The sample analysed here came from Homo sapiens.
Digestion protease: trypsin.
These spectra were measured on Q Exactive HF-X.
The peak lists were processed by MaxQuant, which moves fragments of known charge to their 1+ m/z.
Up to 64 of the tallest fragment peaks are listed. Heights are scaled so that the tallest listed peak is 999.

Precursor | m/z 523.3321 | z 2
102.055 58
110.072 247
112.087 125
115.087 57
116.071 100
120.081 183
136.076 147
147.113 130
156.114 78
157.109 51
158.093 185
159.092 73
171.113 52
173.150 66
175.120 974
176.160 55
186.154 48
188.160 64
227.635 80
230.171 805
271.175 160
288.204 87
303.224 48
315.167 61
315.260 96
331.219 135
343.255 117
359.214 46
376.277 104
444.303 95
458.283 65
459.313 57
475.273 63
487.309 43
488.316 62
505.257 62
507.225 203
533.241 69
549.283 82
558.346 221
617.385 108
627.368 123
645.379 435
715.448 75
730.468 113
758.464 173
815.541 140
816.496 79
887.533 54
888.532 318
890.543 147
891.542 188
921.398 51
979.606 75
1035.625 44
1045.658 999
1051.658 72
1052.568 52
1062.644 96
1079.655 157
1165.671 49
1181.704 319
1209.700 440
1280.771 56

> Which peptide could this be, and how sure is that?
(tmt)-TLNSLLR
Confidence in the match: probable

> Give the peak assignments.
y1 175.120 | y2 288.204 | y4 488.316 | y6 715.448 | b1 331.219 | b2 444.303 | b3 558.346 | b4 645.379 | b5 758.464 | y1-H2O 157.109 | y1-NH3 158.093 | y2-NH3 271.175 | b4-H2O 627.368 | a1 303.224 | a4 617.385 | a5 730.468 | parent 1045.658 | LNS internal 315.167 | imm. R-NH3 112.087 | tag ion 230.171

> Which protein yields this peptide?
Protein bicaudal D homolog 2 (BICD2, Q8TD16), residues 777 to 783.